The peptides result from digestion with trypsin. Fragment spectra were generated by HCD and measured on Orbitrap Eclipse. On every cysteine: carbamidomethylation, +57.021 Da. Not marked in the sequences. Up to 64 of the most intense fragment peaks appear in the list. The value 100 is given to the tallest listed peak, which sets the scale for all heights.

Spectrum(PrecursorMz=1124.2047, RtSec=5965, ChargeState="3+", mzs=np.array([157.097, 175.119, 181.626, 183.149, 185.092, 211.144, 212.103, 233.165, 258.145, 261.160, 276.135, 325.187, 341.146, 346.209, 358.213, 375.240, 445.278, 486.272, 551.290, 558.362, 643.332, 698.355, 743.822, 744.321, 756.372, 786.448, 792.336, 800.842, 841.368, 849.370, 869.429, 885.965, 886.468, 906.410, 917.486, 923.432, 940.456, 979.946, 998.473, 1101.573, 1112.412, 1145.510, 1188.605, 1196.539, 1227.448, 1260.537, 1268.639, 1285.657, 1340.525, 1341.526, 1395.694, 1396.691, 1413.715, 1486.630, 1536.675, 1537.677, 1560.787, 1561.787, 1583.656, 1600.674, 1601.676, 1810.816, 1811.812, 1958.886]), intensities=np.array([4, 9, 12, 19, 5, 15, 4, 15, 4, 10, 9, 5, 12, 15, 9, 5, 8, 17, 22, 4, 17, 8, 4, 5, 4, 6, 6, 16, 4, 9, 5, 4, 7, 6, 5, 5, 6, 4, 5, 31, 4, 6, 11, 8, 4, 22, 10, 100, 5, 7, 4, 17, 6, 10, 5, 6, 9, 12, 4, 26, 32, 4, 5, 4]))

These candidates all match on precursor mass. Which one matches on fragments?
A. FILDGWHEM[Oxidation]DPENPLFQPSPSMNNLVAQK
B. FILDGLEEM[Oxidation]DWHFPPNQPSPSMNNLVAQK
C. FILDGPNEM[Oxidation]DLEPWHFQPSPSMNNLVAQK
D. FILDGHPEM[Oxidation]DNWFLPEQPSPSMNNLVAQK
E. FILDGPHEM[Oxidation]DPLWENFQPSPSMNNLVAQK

It is A, FILDGWHEM[Oxidation]DPENPLFQPSPSMNNLVAQK. Matched b and y ions by option: 24 for A, 12 for B, 14 for C, 12 for D and 14 for E.

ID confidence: firm
Peak identities: 157.097 internal-PS-CO; 183.149 internal-PL-CO; 185.092 internal-PS; 211.144 internal-PL; 212.103 internal-NP; 233.165 a2; 258.145 y2-NH3; 261.160 b2; 276.135 internal-FQ; 325.187 internal-NPL; 341.146 internal-PEN; 346.209 y3; 358.213 internal-PLF; 445.278 y4; 486.272 internal-PLFQ; 551.290 y10²⁺; 558.362 y5; 643.332 y12²⁺; 698.355 y13-H2O²⁺; 743.822 b12²⁺; 744.321 b12²⁺+i; 786.448 y7; 792.336 b13-NH3²⁺; 800.842 b13²⁺; 849.370 b14²⁺; 869.429 b7; 885.965 y16²⁺; 886.468 y16²⁺+i; 917.486 y8; 998.473 b8; 1101.573 y10; 1145.510 b9; 1188.605 y11; 1196.539 b10-CH4SO; 1260.537 b10; 1268.639 y12-NH3; 1285.657 y12; 1395.694 y13-H2O; 1396.691 y13-NH3; 1413.715 y13; 1486.630 b12; 1536.675 b13-CH4SO; 1537.677 b13-CH4SO+i; 1560.787 y14; 1561.787 y14+i; 1583.656 b13-NH3; 1600.674 b13; 1601.676 b13+i; 1810.816 b15; 1811.812 b15+i